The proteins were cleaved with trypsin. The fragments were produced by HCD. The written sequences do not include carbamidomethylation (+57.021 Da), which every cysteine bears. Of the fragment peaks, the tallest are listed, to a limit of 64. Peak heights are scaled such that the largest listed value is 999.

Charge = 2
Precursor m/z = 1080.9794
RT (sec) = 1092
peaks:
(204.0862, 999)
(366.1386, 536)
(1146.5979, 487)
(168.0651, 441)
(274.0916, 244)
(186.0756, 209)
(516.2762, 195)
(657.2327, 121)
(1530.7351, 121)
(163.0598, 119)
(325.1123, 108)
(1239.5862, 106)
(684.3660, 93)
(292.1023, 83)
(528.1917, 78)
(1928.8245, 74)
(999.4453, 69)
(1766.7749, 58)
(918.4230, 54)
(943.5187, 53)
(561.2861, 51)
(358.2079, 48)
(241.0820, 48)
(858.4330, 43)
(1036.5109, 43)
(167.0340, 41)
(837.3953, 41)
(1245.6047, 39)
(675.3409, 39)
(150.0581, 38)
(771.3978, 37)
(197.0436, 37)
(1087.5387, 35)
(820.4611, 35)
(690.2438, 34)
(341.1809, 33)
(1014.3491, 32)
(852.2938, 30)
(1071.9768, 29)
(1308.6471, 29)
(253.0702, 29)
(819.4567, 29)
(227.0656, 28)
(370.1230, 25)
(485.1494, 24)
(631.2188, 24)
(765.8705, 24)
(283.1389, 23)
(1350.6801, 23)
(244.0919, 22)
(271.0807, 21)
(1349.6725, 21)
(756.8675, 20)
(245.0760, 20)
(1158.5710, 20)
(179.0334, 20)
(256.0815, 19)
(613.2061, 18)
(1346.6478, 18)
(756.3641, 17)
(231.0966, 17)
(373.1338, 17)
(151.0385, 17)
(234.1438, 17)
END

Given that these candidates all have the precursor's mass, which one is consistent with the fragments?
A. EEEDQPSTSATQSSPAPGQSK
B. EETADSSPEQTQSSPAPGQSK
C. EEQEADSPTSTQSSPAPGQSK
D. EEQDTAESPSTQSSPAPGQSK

Option A.

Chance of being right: 99%
Fragment annotation: 516.2762 = y5; 1530.7351 = y16; 684.3660 = y7; 241.0820 = b2-H2O; 858.4330 = y9; 1245.6047 = y13; 771.3978 = y8; 1087.5387 = y11; 1071.9768 = precursor-H2O 2+; 370.1230 = b3-H2O; 485.1494 = b4-H2O; 631.2188 = b5; 765.8705 = y16 2+; 756.8675 = y16-H2O 2+; 1158.5710 = y12; 613.2061 = b5-H2O; 1346.6478 = y14; 231.0966 = a2; 234.1438 = y2